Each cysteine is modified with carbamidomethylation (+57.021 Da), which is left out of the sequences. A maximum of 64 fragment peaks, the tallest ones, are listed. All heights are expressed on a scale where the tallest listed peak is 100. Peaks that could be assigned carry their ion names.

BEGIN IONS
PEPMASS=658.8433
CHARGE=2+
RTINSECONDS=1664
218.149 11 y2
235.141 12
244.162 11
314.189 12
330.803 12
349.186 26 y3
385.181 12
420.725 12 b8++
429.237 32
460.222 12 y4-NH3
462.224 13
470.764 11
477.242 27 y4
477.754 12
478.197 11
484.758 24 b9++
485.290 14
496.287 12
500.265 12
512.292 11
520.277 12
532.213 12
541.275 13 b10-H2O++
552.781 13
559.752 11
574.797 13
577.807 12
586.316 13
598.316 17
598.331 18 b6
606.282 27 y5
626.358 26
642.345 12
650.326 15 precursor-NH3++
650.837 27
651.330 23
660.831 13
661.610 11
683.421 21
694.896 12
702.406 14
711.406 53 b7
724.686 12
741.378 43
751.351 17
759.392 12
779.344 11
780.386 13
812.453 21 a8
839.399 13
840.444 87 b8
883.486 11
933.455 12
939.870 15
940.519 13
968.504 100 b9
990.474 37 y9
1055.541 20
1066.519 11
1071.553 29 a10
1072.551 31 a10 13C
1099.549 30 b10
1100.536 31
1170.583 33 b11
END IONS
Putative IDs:
1. GIRPSSLEQMAK, 0.99
PTMs: none
Calculated mass: 1315.6918 Da
Precursor neutral mass: 1315.672 Da

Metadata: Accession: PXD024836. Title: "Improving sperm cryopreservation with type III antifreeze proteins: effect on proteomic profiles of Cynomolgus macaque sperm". Sample details: organism: Macaca fascicularis; material: sperm. Peptides were generated by digestion with trypsin. These spectra were measured on timsTOF Pro.